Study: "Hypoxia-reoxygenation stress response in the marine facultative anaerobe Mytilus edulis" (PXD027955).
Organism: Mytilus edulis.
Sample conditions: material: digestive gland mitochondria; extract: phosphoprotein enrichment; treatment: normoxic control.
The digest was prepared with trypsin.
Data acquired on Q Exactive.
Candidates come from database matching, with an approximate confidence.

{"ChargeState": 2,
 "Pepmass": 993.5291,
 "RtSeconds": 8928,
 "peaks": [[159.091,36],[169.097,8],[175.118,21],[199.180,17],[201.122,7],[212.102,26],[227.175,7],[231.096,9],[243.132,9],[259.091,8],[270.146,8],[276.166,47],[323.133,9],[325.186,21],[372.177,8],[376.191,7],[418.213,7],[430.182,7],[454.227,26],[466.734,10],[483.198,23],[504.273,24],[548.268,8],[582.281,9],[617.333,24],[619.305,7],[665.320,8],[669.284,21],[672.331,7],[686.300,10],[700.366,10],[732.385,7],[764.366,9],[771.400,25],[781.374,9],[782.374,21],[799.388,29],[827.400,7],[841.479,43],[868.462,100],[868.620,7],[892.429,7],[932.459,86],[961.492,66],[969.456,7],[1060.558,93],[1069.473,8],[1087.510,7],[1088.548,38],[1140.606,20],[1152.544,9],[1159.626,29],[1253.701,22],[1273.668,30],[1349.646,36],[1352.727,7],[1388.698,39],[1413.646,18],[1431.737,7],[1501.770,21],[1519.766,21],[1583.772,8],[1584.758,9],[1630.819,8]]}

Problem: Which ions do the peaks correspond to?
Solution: 175.118 [y1] | 199.180 [a2] | 227.175 [b2] | 276.166 [y2] | 372.177 [internal LEE] | 504.273 [y4] | 619.305 [y5] | 732.385 [y6] | 961.492 [y8] | 1060.558 [y9] | 1159.626 [y10] | 1273.668 [y11] | 1388.698 [y12] | 1501.770 [y13] | 1630.819 [y14]

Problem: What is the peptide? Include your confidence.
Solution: LLEELDNVVTQLDLDTR
Match confidence: 90%

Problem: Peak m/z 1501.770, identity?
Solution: The peak at m/z 1501.770 belongs to y13, i.e. the last 13 residues (LDNVVTQLDLDTR), charge 1+.

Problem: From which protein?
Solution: EXOC1 (MEDL_20366, A0A8S3RHU5), residues 303 to 319.

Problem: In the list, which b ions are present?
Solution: b2.

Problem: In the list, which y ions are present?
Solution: y1, y2, y4, y5, y6, y8, y9, y10, y11, y12, y13 and y14.